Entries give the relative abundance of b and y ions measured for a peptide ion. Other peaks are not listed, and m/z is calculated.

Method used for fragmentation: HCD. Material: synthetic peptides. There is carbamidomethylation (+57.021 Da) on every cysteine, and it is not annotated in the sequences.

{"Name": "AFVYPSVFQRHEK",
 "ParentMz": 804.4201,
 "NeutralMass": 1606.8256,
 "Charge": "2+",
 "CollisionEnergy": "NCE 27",
 "MZ": [219.113,318.181,481.245,564.301,645.833,695.367,697.374,731.367,844.442,1030.543,1127.596,1290.659,1332.685],
 "rel_int": [38,58,13,59,66,20,8,13,10,9,100,23,6],
 "annotation": ["b2","b3","b4","y9^2","y10^2","y11^2","y5","b12^2","y6","y8","y9","y10","b11"]}

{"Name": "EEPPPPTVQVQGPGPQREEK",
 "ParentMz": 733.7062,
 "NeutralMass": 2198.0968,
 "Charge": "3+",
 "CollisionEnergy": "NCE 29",
 "MZ": [147.113,259.092,276.155,470.746,499.257,563.286,676.849,825.434,843.432,873.960,897.960,922.487,940.485,971.013,997.506,1125.565],
 "rel_int": [6,18,4,7,6,3,3,31,3,100,5,67,6,49,8,5],
 "annotation": ["y1","b2","y2","y8^2","y9^2","y10^2","y12^2","y15^2","y7","y16^2","b17^2","y17^2","y8","y18^2","y9","y10"]}

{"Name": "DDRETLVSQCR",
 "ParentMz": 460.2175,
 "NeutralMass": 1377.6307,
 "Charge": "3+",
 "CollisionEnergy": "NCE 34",
 "MZ": [168.078,175.119,231.061,232.108,258.606,275.624,309.130,325.158,335.150,365.672,387.162,463.208,516.205,550.240,574.796,617.253,649.309,730.337,762.393,829.405],
 "rel_int": [1,13,1,1,1,5,3,2,13,1,2,16,6,100,1,30,25,35,2,3],
 "annotation": ["y2^2","y1","b2","y3^2","b4^2","y4^2","b5^2","y5^2","y2","b6^2","b3","y3","b4","y4","y9^2","b5","y5","b6","y6","b7"]}

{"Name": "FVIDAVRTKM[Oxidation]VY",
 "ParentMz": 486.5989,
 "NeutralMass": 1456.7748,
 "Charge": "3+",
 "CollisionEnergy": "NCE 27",
 "MZ": [182.081,247.144,281.150,428.185,492.271,549.784,606.326,655.860,657.328,813.429,912.497,983.534,1098.561],
 "rel_int": [4,14,3,2,8,15,100,20,1,2,1,3,4],
 "annotation": ["y1","b2","y2","y3","y8^2","y9^2","y10^2","y11^2","y5","y6","y7","y8","y9"]}

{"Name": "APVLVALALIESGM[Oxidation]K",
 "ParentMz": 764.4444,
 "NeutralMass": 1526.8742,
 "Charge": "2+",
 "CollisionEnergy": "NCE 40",
 "MZ": [147.113,169.097,268.166,294.148,351.170,381.250,438.202,480.318,551.355,567.244,680.328,793.412,864.450,977.534,1048.571],
 "rel_int": [55,95,100,9,17,59,35,24,7,29,18,7,9,10,17],
 "annotation": ["y1","b2","b3","y2","y3","b4","y4","b5","b6","y5","y6","y7","y8","y9","y10"]}

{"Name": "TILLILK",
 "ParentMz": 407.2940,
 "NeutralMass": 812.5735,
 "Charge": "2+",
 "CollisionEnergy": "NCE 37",
 "MZ": [147.113,215.139,260.197,328.223,373.281,441.307,486.365,599.449,712.533],
 "rel_int": [61,36,100,9,36,1,22,35,2],
 "annotation": ["y1","b2","y2","b3","y3","b4","y4","y5","y6"]}

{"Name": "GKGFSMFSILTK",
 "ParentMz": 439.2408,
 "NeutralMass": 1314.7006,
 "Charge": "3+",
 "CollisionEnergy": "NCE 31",
 "MZ": [147.113,186.124,248.160,354.718,361.245,390.214,474.329,477.246,561.361,608.286,708.429,755.354],
 "rel_int": [56,16,64,3,63,8,30,20,100,38,64,5],
 "annotation": ["y1","b2","y2","y6^2","y3","b4","y4","b5","y5","b6","y6","b7"]}

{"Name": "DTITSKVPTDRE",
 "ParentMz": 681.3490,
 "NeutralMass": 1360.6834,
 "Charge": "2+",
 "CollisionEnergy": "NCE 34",
 "MZ": [148.060,217.082,304.162,330.166,419.188,422.730,431.214,466.246,516.770,518.246,520.236,573.312,607.822,617.289,623.836,646.341,716.357,745.409,842.462,844.452,931.484,1032.532,1058.536,1145.616],
 "rel_int": [2,22,20,9,2,2,14,3,14,2,2,8,2,100,14,3,42,13,1,19,30,33,1,3],
 "annotation": ["y1","b2","y2","b3","y3","y7^2","b4","y8^2","y9^2","b5","y4","y10^2","b11^2","y5","y11^2","b6","y6","b7","b8","y7","y8","y9","b10","y10"]}

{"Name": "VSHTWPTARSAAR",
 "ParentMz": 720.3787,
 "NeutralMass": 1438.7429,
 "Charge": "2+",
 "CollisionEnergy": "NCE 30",
 "MZ": [175.119,324.167,404.225,415.236,425.214,558.799,611.294,627.329,670.845,829.464,1015.543,1265.639],
 "rel_int": [100,50,17,21,73,28,28,84,39,73,22,45],
 "annotation": ["y1","b3","y4","y8^2","b4","y10^2","b5","y11^2","y12^2","y8","y9","b12"]}

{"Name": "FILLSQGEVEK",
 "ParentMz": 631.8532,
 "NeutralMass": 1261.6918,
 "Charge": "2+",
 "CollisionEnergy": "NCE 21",
 "MZ": [147.113,261.160,374.244,487.328,501.777,561.288,689.346,776.378,889.463,1002.547],
 "rel_int": [14,86,48,18,31,12,23,87,61,100],
 "annotation": ["y1","b2","b3","b4","y9^2","y5","y6","y7","y8","y9"]}

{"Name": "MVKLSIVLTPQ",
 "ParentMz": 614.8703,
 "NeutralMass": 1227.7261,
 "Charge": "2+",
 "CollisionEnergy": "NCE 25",
 "MZ": [147.076,231.116,244.129,345.177,359.211,386.243,442.786,458.261,472.295,493.309,541.836,557.329,559.327,670.413,672.411,771.480,870.529,884.564,985.611,998.624,1097.693],
 "rel_int": [5,2,100,12,1,1,1,1,2,1,1,2,1,1,4,6,1,7,18,1,1],
 "annotation": ["y1","b2","y2","y3","b3","b7^2","b8^2","y4","b4","b9^2","b10^2","y5","b5","y6","b6","b7","y8","b8","b9","y9","y10"]}

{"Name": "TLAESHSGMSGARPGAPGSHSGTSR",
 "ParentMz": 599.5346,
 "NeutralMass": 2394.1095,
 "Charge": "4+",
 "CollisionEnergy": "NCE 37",
 "MZ": [175.119,215.139,286.176,322.659,366.175,420.220,443.212,507.252,538.258,555.768,586.276,631.963,643.301,644.311,660.973,697.848,726.342,727.667,731.343,741.364,806.884,835.395,876.410,878.911,885.417,947.440,990.956,1013.476,1110.529],
 "rel_int": [10,48,11,18,5,22,14,58,6,6,16,15,5,10,9,9,8,26,5,32,11,59,8,100,14,6,6,7,10],
 "annotation": ["y1","b2","b3","y6^2","y7^2","y4","y9^2","y5","y17^3","y12^2","y19^3","y20^3","b13^2","y6","y21^3","y15^2","b7","y23^3","y7","y16^2","y17^2","y18^2","b19^2","y19^2","y9","y20^2","y21^2","y11","y12"]}

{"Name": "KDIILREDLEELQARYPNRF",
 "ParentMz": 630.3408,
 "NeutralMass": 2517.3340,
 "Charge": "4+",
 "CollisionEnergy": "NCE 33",
 "MZ": [166.086,244.129,267.145,322.187,357.213,370.245,436.230,462.246,470.297,492.280,526.275,533.283,548.822,582.817,608.339,613.343,645.994,647.339,677.864,683.689,696.346,711.860,721.383,734.406,759.078,768.402,797.420,798.436,825.915,890.437],
 "rel_int": [4,5,1,1,3,1,1,1,1,3,2,4,1,9,1,1,3,8,2,11,3,5,22,1,45,11,100,34,2,2],
 "annotation": ["y1","b2","y4^2","y2","b3","b6^2","y3","y7^2","b4","b8^2","y8^2","y4","b9^2","y9^2","b15^3","b10^2","y15^3","y10^2","b11^2","y16^3","y5","y11^2","y17^3","b12^2","y18^3","y12^2","y19^3","b13^2","y13^2","y14^2"]}

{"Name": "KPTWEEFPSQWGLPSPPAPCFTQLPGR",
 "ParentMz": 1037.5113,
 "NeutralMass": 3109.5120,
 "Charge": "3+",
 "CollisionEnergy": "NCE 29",
 "MZ": [175.119,226.155,232.140,329.193,442.277,513.282,538.271,570.336,573.790,622.316,642.325,670.843,708.833,714.359,737.344,762.885,771.367,793.886,818.452,819.427,918.436,978.483,1015.488,1075.535,1102.520,1146.572,1230.579,1243.625,1340.678,1416.658,1427.710,1473.680,1524.763,1586.764,1770.849],
 "rel_int": [3,2,1,16,3,1,8,2,1,3,2,100,1,2,9,11,4,2,2,2,9,1,1,15,3,2,5,9,14,2,3,4,20,11,2],
 "annotation": ["y1","b2","y2","y3","y4","b4","y9^2","y5","y10^2","y11^2","b5","y12^2","b11^2","y13^2","b12^2","y14^2","b6","b13^2","y7","y15^2","b7","y8","b8","y9","b9","y10","b10","y11","y12","b11","y13","b12","y14","b13","b15"]}